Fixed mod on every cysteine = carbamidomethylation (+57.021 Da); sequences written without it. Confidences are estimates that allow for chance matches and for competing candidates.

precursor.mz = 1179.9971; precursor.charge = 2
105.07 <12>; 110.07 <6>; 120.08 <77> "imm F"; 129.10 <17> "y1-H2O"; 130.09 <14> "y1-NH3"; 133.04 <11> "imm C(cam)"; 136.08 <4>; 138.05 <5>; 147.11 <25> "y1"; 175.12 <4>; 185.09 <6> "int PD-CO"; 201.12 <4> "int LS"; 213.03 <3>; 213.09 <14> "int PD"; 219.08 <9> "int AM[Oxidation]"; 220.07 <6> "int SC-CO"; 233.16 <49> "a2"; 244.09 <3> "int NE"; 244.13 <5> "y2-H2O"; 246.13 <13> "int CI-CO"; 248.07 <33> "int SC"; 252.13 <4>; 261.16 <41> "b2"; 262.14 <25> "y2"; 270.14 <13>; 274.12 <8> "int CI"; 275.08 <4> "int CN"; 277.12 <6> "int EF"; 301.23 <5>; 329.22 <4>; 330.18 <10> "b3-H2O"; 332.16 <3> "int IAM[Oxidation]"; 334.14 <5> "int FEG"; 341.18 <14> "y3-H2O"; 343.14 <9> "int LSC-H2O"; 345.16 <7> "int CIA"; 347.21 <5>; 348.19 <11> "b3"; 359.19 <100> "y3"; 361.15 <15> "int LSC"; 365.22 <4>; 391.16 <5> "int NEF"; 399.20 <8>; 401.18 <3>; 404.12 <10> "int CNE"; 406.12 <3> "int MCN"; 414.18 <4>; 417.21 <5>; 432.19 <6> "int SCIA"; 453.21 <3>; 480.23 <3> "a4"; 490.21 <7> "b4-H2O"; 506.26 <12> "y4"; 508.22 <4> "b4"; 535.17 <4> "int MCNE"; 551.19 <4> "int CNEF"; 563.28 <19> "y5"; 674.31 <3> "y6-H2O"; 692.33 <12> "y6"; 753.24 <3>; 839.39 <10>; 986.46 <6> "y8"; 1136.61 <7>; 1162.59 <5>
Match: FLSCIAM[Oxidation]MCNEFFEGFPDK
Est. probability: 65%
Also possible: FLSCIAMM[Oxidation]CNEFFEGFPDK 30%
The doubt is over which residue is modified.
Source protein: Protein S100-A4 (S100A4, P26447); Protein positions: 78-96

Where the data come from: The sample originates from Homo sapiens. Sample conditions: clinical group: histologically normal; time: adult; material: monocytes; extract: basic reversed-phase peptide fractionation; method: basic reversed-phase fractionation, LTQ Orbitrap Velos; fraction: 02. Fragmentation was done with HCD.